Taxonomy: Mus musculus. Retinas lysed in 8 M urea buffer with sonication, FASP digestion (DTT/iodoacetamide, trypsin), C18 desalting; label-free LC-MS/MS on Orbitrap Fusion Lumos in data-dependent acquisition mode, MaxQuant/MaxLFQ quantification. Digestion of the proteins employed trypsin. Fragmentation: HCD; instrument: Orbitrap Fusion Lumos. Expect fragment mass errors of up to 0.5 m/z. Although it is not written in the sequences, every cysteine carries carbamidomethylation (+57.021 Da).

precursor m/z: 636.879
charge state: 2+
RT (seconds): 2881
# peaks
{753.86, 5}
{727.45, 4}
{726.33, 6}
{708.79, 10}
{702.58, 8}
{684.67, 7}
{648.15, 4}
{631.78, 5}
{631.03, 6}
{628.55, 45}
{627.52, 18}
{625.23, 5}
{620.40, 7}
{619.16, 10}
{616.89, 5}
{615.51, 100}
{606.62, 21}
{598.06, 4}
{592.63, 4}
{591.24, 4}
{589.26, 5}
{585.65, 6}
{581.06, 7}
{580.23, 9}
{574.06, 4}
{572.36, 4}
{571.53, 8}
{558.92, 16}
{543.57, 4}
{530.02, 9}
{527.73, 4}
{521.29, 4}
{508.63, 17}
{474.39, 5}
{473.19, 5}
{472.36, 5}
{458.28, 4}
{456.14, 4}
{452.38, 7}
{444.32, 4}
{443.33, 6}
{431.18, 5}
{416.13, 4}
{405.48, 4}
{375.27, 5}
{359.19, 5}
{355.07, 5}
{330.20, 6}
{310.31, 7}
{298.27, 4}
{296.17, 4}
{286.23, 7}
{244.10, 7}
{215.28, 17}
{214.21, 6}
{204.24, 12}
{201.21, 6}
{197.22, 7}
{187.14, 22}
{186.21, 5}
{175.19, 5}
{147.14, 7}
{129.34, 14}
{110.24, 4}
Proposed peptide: LTLDKLDVK[Carbamyl]GK (90%)
Modified residues: carbamylation on K9
Formula: C56H101N15O18
Monoisotopic mass: 1271.7449 Da
Backbone bonds with an ion: 7 of 10
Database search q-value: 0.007
From protein: Phosphoglycerate kinase 1 (Pgk1, P09411)
Residues: 7-17
Measured neutral mass: 1271.743 Da
Stretches of unproven order: L1-T2, L3-D4, L6-D7
Fragment matches: y1 147.14, y2-18 186.21, a2 or y2-17 187.14, b2-18 197.22, y2 204.24, b2 215.28, b3-18 310.31, y3 375.27, b4 443.33, y4 474.39, y9(2+) 530.02, y6 702.58